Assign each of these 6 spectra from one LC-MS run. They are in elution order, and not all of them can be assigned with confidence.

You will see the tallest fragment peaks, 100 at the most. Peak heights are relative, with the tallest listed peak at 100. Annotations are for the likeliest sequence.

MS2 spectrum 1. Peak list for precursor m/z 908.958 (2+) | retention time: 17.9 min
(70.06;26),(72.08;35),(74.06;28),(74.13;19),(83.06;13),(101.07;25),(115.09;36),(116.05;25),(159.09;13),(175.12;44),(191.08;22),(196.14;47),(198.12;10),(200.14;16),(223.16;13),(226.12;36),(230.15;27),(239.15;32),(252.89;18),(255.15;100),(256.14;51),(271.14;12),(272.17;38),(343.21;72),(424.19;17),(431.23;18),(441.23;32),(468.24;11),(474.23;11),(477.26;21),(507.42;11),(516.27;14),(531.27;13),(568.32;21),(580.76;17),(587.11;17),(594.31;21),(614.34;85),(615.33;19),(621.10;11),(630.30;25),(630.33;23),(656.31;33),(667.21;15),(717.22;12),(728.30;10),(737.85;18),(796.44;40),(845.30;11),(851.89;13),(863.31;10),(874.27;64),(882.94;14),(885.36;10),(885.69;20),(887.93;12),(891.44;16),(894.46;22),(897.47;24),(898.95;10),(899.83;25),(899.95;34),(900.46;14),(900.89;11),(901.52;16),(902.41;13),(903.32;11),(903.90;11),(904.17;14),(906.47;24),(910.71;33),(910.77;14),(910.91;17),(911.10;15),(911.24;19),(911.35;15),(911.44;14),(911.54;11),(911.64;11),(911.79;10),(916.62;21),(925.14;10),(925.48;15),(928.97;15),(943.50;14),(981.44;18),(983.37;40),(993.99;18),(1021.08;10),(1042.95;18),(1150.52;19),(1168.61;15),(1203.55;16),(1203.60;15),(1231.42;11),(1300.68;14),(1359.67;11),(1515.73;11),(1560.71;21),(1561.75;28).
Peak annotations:
- y1, 175.12
- y2, 272.17
- y5, 614.34
- y9, 1150.52
- y12^2, 737.85
- y13, 1561.75
- b3, 343.21
- b5, 568.32
- b7, 796.44
- b8, 925.48
- b10, 1203.55
- b12, 1359.67
- y2-NH3, 255.15
- y3-NH3, 441.23
- b2-NH3, 239.15
- p-H2O^2, 899.95
- imm(P), 70.06
- imm(V), 72.08
- imm(Q), 101.07
- imm(W), 159.09
Best candidate: VRSPQVEEYN[Deamidated]GVWPR, confident
Explained intensity: 32%
Bonds covered: 10 of 14
Precursor neutral mass: 1815.901 Da

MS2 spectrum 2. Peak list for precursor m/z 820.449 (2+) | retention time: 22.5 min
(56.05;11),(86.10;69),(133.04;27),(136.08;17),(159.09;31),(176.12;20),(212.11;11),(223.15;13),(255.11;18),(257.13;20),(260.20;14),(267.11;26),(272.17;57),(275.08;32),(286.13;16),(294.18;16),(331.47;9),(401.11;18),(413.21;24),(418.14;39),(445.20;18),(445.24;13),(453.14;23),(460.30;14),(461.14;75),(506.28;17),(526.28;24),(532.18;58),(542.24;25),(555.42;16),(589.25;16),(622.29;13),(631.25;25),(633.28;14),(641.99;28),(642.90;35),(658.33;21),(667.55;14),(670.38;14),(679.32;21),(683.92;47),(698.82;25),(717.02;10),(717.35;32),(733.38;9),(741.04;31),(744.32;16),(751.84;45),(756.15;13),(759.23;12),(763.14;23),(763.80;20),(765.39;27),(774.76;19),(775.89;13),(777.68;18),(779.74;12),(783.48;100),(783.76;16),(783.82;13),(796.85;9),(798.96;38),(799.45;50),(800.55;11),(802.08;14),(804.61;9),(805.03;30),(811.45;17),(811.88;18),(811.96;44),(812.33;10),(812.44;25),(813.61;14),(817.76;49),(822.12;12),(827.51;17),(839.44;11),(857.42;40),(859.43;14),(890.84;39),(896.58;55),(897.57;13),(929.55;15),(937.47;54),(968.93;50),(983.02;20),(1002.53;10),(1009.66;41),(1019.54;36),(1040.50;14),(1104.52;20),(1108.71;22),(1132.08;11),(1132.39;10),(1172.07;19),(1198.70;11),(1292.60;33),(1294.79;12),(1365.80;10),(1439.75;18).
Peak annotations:
- y7, 783.48
- y8, 896.58
- y9, 1009.66
- y10, 1108.71
- y12, 1294.79
- y13, 1365.80
- b2, 275.08
- b4, 461.14
- b5, 532.18
- b6, 631.25
- b7, 744.32
- b8, 857.42
- p-H2O^2, 811.45
- int C[Carbamidomethyl]ADA, 418.14
- imm(L/I), 86.10
- imm(C(cam)), 133.04
Best candidate: [Carbamyl]-AC[Carbamidomethyl]ADAVILPLKAQAR, fairly confident
Explained intensity: 26%
Bonds covered: 7 of 14
Precursor neutral mass: 1638.883 Da

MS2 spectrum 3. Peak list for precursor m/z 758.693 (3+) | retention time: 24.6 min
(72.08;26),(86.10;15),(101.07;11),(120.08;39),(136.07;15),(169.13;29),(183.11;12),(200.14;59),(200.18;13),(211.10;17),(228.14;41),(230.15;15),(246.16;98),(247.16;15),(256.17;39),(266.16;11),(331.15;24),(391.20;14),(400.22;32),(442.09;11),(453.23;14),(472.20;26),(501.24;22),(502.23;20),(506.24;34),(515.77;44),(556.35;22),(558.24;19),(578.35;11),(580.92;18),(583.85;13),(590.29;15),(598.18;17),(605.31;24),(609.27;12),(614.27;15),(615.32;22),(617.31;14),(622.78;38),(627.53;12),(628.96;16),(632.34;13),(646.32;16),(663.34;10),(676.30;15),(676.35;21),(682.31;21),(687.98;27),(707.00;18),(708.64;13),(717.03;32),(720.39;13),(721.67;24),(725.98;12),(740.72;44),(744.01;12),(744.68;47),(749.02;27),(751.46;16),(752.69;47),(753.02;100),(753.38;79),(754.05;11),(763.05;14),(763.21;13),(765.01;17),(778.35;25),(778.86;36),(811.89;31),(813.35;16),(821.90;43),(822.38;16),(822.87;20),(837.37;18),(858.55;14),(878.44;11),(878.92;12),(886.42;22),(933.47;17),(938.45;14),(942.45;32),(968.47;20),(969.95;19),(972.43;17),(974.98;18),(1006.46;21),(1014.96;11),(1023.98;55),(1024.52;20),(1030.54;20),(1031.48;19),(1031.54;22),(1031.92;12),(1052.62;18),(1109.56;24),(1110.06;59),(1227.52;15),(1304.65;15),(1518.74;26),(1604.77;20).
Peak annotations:
- y2, 246.16
- y4, 506.24
- y5, 605.31
- y6, 676.35
- y9, 933.47
- y10, 1030.54
- y10^2, 515.77
- y14^2, 778.35
- y17^2, 942.45
- y18^2, 1023.98
- b2, 228.14
- b3, 391.20
- b5, 632.34
- y15-NH3^2, 813.35
- y18-H2O^2, 1014.96
- b2-NH3, 211.10
- b4-H2O, 501.24
- b4-NH3, 502.23
- b5-NH3, 615.32
- b10-NH3, 1227.52
- a1, 101.07
- a2, 200.14
- p-H2O^3, 752.69
- p-NH3^3, 753.02
- imm(V), 72.08
- imm(L/I), 86.10
- imm(F), 120.08
- imm(Y), 136.07
- y10 M+1, 1031.54
Best candidate: QVYQISPFNEPTGVAVMEAR with a potassium ion in place of a proton (+37.956 Da) (unlocalised), fairly confident
Precursor neutral mass: 2273.057 Da

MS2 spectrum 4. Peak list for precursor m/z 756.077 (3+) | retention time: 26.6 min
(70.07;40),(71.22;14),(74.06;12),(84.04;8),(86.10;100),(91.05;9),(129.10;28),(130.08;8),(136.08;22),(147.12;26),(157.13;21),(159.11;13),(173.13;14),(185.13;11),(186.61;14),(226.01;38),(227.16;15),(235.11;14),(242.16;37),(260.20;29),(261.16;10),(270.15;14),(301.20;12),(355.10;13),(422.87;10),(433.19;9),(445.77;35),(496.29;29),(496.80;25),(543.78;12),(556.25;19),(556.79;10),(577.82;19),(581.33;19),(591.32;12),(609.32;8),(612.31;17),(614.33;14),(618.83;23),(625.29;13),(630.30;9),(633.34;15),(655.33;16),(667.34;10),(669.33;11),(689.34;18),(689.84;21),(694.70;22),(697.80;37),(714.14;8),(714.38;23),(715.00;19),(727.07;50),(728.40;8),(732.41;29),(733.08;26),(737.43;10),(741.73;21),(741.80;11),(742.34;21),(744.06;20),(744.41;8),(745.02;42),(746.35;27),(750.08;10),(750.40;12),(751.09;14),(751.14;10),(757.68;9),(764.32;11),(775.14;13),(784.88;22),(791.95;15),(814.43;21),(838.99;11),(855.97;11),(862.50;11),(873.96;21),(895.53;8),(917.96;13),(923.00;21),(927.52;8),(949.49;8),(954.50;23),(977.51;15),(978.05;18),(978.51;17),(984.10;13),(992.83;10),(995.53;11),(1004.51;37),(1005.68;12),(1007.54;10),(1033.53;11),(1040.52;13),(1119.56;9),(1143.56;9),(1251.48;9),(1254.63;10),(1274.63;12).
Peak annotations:
- y1^2, 74.06
- y2, 260.20
- y5, 581.33
- y8^2, 445.77
- y9^2, 496.29
- y15^2, 855.97
- y17^2, 977.51
- y18^3, 694.70
- b2, 185.13
- y1-H2O, 129.10
- y1-NH3, 130.08
- a2, 157.13
- p-H2O^3, 750.08
- p-NH3^3, 750.40
- imm(P), 70.07
- imm(E-H2O), 84.04
- imm(L/I), 86.10
- imm(Y), 136.08
Best candidate: ALQGWKELPTETPLVSAYLK, carrying a sodium ion in place of a proton (+21.982 Da) at an undetermined site, tentative
Precursor neutral mass: 2265.209 Da

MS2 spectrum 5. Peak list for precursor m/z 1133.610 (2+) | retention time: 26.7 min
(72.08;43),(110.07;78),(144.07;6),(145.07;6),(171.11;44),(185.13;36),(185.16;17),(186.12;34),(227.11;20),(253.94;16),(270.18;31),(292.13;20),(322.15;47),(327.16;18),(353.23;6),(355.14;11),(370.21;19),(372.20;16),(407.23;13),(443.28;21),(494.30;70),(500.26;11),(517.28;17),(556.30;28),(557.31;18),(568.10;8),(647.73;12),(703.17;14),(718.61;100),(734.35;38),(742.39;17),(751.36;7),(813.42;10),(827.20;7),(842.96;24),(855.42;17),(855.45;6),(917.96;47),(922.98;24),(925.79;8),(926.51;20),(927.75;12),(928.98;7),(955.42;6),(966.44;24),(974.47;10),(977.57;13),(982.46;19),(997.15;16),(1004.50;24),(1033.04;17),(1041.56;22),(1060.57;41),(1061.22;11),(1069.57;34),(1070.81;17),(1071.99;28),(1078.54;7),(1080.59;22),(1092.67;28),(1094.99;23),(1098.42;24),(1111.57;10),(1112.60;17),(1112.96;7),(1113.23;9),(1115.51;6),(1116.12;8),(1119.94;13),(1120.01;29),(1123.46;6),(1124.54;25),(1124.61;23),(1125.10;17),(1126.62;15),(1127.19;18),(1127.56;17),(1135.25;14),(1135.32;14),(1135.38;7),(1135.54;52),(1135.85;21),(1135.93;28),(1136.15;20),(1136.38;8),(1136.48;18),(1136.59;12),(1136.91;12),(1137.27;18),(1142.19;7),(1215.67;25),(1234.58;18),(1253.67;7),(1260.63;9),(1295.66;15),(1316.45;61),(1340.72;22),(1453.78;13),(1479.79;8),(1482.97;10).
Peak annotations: none
Best candidate: no confident match
Precursor neutral mass: 2265.205 Da

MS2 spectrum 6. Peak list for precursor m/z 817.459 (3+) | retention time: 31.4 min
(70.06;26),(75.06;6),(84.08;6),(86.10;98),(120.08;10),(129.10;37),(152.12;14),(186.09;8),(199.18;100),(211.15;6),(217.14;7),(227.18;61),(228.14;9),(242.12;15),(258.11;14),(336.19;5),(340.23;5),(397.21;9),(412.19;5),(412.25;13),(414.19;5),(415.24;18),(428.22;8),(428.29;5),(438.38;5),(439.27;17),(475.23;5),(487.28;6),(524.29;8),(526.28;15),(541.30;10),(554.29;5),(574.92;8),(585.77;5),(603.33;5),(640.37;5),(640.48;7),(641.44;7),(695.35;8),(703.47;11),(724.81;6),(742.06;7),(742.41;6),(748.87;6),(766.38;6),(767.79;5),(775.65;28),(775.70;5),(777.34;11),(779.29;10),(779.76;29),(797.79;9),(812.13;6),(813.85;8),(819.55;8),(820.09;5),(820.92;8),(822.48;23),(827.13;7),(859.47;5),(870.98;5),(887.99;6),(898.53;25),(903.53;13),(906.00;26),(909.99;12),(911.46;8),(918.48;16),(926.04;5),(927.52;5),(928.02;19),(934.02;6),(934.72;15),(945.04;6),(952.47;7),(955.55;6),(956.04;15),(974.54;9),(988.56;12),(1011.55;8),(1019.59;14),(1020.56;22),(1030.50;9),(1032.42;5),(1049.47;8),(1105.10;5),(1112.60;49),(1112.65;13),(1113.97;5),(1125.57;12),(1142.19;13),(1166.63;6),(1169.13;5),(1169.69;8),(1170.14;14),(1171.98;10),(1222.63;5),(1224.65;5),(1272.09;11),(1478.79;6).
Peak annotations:
- y15^2, 906.00
- y19^2, 1112.60
- y19^3, 742.06
- y20^2, 1169.13
- y20^3, 779.76
- b2, 227.18
- b4, 412.25
- b5, 541.30
- b6, 640.37
- y1-H2O, 129.10
- y17-NH3^2, 1011.55
- a2, 199.18
- int LGQE, 428.22
- imm(K-NH3), 84.08
- imm(L/I), 86.10
- imm(F), 120.08
Best candidate: ILGQEVAFININKELLQQVMK and a sodium ion in place of a proton (+21.982 Da), position not fixed by the fragments, tentative
Precursor neutral mass: 2449.355 Da

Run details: The enzyme used for digestion was trypsin. Dissociation method: CID.